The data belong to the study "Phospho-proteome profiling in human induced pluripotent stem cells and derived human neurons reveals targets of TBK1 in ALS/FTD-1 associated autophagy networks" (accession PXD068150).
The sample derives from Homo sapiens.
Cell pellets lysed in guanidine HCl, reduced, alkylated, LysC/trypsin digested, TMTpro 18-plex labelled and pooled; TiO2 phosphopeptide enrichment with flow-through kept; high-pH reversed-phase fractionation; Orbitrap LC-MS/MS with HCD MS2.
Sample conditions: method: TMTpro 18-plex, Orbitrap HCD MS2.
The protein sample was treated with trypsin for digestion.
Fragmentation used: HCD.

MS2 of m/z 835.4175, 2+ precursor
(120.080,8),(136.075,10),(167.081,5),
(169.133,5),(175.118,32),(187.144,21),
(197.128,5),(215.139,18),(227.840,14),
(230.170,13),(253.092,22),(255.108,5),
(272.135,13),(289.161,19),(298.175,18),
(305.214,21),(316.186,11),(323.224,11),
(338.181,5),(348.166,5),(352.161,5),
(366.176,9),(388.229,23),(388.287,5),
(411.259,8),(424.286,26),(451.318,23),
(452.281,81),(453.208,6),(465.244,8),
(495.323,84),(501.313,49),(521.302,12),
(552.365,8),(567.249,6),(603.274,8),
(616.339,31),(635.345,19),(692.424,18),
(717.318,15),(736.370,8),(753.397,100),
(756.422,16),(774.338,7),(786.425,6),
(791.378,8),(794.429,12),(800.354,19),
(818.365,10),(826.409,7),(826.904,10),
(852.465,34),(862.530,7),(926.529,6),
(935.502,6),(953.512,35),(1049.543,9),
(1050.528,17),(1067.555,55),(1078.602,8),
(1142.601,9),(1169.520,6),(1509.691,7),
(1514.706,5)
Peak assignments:
- y1, 175.118
- y2, 289.161
- y3, 388.229
- y4, 501.313
- y5, 616.339
- y6, 753.397
- y7, 852.465
- y8, 953.512
- y9, 1067.555
- b1, 452.281
- b2, 603.274
- b3, 717.318
- b4, 818.365
- b7, 1169.520
- y2-NH3, 272.135
- y6-NH3, 736.370
- y8-H2O, 935.502
- y9-H2O, 1049.543
- y9-NH3, 1050.528
- b4-H2O, 800.354
- a1, 424.286
- precursor-H2O 2+, 826.409
- precursor-NH3 2+, 826.904
- int. HD, 253.092
- int. TVH, 338.181
- int. VHD, 352.161
- int. HDI, 366.176
- int. TVHD, 453.208
- int. VHDI, 465.244
- immonium F, 120.080
- intact tag, 305.214
Best candidate: [TMTpro]-FC[Trioxidation]NTVHDIVNR (highly likely)
Mods: a TMTpro tag on the N-terminus and trioxidation on C2; Elemental formula: C64[13C]7H113N19[15N]2O23S; Mass error: -0.6 ppm; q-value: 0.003; Organism: Homo sapiens